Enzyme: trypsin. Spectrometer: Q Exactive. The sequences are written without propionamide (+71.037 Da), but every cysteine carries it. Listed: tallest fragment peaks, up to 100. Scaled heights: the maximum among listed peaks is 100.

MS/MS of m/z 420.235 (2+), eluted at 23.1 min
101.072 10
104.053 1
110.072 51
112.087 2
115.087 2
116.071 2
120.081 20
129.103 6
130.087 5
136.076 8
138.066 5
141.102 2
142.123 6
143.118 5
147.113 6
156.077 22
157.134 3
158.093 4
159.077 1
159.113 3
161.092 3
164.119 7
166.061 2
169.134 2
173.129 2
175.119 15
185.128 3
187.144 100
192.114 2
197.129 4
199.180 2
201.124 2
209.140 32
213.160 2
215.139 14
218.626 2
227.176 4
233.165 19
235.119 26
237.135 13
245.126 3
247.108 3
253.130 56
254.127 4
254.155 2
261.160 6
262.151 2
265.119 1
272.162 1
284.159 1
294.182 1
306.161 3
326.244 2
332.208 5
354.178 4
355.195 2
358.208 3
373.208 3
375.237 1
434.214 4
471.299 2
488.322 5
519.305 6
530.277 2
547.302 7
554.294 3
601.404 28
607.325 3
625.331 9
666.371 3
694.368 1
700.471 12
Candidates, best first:
- TIASLTPH, 99%
Share of listed intensity explained: 52% | Backbone bonds with an ion: 6 of 7 | Neutral mass: 838.455 Da
Ions assigned: [(110.072, "imm(H)"), (138.066, "y1-H2O"), (156.077, "y1"), (157.134, "internal IA-CO"), (159.077, "internal AS"), (173.129, "internal SL-CO"), (185.128, "internal IA"), (187.144, "a2"), (197.129, "b2-H2O"), (201.124, "internal SL"), (215.139, "b2"), (235.119, "y2-H2O"), (253.130, "y2"), (272.162, "internal IAS"), (354.178, "y3"), (355.195, "b4-H2O"), (373.208, "b4"), (554.294, "y5"), (607.325, "y6-H2O"), (625.331, "y6")]